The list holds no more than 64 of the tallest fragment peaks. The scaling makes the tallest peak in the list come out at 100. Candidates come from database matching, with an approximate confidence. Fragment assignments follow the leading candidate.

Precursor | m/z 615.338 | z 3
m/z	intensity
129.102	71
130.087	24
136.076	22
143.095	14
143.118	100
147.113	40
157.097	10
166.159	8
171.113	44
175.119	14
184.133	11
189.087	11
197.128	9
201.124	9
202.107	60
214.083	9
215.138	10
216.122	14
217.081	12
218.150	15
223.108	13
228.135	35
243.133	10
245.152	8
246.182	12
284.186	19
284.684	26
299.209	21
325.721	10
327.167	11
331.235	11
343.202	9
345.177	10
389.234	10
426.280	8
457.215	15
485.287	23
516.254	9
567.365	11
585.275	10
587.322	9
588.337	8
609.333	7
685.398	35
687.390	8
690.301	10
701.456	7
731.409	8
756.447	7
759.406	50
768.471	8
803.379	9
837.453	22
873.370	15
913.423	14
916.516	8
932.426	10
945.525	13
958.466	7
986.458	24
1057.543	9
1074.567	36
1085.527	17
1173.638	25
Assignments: 147.113 is y1 | 218.150 is y2 | 331.235 is y3 | 701.456 is y6 | 945.525 is y8 | 1074.567 is y9 | 1173.638 is y10 | 587.322 is y10^2 | 759.406 is y14^2 | 837.453 is y16^2 | 171.113 is b2 | 228.135 is b3 | 129.102 is y1-H2O | 130.087 is y1-NH3 | 201.124 is y2-NH3 | 1057.543 is y9-NH3 | 143.118 is a2 | 609.333 is precursor-H2O^3 | 157.097 is internal GV | 215.138 is internal LE-CO | 243.133 is internal LE | 345.177 is internal GSSL
Proposed sequence: GLGVGSSLVEEDKLELAK (99%)
Mods: none
Elemental formula: C80H138N20O29
Explained intensity: 49%
Bond coverage: 10 of 17
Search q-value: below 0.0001
Species: Ectocarpus siliculosus
Measured neutral mass: 1842.992 Da
Residues the ladder does not order: G1-L2, G5-L8, E11-D12, K13-E15

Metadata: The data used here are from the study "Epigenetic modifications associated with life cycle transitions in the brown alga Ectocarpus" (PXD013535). In terms of species, the sample is from Ectocarpus siliculosus. The sample: strain: Ec32; material: histones from isolated nuclei; extract: acid-extracted histones, SDS-PAGE gel band, protease digest. Digestion: trypsin. Spectra were recorded on Q Exactive HF-X using HCD fragmentation.